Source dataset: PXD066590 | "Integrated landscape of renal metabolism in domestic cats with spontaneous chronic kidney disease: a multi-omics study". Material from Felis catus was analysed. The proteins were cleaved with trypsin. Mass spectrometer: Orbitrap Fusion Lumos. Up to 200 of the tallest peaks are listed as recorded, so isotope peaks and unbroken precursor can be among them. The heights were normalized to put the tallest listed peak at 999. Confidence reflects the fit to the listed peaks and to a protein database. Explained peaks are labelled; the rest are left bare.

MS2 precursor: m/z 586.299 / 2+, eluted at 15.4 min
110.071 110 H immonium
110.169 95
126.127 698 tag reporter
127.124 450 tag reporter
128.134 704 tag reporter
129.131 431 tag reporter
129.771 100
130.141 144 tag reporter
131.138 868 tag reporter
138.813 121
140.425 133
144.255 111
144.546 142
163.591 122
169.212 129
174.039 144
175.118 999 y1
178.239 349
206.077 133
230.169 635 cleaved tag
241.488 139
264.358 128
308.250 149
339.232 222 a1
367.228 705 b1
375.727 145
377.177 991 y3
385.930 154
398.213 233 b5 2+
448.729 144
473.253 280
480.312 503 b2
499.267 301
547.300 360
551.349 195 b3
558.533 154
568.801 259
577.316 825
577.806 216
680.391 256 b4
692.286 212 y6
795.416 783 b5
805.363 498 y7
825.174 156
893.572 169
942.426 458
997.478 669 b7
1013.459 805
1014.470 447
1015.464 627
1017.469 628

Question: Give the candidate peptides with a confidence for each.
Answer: (+229.16)-HIAEDSDR
How sure: very high